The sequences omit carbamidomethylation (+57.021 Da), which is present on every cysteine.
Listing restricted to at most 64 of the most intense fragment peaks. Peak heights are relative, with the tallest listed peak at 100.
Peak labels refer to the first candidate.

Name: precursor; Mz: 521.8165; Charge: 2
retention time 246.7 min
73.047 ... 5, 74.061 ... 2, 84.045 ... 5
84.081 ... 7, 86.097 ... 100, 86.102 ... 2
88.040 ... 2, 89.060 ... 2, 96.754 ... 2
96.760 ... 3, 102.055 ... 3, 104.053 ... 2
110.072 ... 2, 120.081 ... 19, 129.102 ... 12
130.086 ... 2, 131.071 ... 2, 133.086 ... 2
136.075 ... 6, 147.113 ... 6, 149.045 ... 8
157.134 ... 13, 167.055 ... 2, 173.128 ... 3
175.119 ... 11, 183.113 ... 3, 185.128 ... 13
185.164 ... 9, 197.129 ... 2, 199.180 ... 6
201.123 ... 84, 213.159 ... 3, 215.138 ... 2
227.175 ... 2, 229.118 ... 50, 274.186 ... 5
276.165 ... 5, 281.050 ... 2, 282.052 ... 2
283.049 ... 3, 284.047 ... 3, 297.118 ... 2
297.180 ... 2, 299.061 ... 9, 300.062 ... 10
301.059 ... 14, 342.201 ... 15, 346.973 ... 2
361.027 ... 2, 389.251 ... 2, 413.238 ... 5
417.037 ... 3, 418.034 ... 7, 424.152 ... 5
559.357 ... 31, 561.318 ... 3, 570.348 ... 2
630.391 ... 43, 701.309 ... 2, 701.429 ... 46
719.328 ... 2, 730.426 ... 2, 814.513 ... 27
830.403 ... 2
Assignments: [(175.119, "y1"), (276.165, "y2"), (389.251, "y3"), (559.357, "y5"), (630.391, "y6"), (701.429, "y7"), (814.513, "y8"), (229.118, "b2"), (342.201, "b3"), (413.238, "b4"), (88.040, "a1"), (201.123, "a2"), (157.134, "int. LA-CO"), (185.128, "int. LA"), (197.129, "int. LT-H2O"), (199.180, "int. IL-CO"), (215.138, "int. LT"), (227.175, "int. IL"), (74.061, "immonium T"), (86.097, "immonium L/I")]
Best match: DILAAGLLTR
Estimated confidence: confident
Mods: none
Molecular formula: C46H83N13O14
Mass error: +0.2 ppm
Intensity explained: 71%
Bonds covered: 7 of 9
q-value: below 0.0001
From protein: Peptidase M16 N-terminal domain-containing protein (TRIADDRAFT_53663, B3RPU3)

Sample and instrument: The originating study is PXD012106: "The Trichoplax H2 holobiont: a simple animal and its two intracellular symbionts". Origin (species): Trichoplax sp. H2. Sample details: material: whole animals. Protease used: trypsin. Which instrument and fragmentation? Q Exactive and HCD.